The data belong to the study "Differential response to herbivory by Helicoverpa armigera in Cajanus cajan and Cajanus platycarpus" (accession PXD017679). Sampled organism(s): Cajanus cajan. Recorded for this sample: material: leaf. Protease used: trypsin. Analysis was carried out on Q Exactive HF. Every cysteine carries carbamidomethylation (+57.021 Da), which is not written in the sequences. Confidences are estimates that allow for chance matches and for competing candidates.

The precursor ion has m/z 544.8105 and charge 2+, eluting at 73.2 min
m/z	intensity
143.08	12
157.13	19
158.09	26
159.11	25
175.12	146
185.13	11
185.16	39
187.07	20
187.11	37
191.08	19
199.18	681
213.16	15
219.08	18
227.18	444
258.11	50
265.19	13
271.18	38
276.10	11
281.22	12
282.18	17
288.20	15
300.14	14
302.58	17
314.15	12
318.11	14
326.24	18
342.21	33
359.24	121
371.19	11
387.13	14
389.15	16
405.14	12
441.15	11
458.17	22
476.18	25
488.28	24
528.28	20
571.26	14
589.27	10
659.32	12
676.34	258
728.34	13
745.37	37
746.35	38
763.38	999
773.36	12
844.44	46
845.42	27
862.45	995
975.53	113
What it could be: {"LLVSMGEALR": "99%"}
Modifications: none
Precursor error: +0.4 ppm
Explained intensity: 95%
Cleavages seen: 8 of 9
Protein match: Sedoheptulose-1,7-bisphosphatase, chloroplastic (KK1_020103, A0A151U993)
Protein positions: 89-98
Fragment annotation:
ion	m/z
AL-CO internal	157.13
y1-NH3	158.09
VS-CO internal	159.11
y1	175.12
AL internal	185.13
LV-CO internal	185.16
GE internal	187.07
VS internal	187.11
SM-CO internal	191.08
a2	199.18
LV internal	213.16
SM internal	219.08
b2	227.18
GEA internal	258.11
y2-NH3	271.18
SMG internal	276.10
y2	288.20
MGE internal	318.11
b3	326.24
y3-NH3	342.21
y3	359.24
GEAL internal	371.19
MGEA internal	389.15
SMGE internal	405.14
y4	488.28
y5-NH3	528.28
y6-NH3	659.32
y6	676.34
y7-H2O	745.37
y7-NH3	746.35
y7	763.38
y8-H2O	844.44
y8-NH3	845.42
y8	862.45
y9	975.53